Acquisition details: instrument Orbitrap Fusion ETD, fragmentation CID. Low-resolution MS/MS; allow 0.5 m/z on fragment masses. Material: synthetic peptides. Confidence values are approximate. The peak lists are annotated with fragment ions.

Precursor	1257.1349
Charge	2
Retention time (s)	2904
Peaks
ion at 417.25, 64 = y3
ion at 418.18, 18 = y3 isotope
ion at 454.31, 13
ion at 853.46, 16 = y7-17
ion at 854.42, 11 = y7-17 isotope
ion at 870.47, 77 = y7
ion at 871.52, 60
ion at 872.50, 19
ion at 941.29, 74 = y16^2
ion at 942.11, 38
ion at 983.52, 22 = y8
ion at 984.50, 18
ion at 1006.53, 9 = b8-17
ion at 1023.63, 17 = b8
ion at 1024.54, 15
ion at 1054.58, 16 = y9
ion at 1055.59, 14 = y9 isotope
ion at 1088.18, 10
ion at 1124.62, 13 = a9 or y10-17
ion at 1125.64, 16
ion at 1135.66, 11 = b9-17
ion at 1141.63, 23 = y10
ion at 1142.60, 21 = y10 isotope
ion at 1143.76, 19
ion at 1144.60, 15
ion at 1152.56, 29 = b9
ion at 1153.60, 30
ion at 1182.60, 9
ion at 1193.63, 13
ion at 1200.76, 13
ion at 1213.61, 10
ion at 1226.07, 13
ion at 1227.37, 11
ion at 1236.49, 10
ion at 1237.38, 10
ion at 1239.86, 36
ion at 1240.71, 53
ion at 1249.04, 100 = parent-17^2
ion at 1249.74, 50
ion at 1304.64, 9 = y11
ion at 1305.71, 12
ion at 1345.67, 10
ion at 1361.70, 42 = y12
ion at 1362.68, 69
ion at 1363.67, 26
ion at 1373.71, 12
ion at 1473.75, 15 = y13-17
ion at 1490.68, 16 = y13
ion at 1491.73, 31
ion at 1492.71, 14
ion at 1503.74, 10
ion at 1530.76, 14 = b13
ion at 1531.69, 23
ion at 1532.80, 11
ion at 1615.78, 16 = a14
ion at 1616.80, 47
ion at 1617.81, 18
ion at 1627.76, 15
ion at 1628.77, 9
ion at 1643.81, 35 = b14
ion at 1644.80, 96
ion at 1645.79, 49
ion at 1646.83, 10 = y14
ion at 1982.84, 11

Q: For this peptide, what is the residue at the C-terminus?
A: Arginine [R].

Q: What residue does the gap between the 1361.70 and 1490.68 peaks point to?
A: The distance between the peaks is 128.98, which fits the residue mass of glutamate (E), 129.04.

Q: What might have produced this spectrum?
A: NLLYEYAREGYSALPQLDIER
P(correct): 99%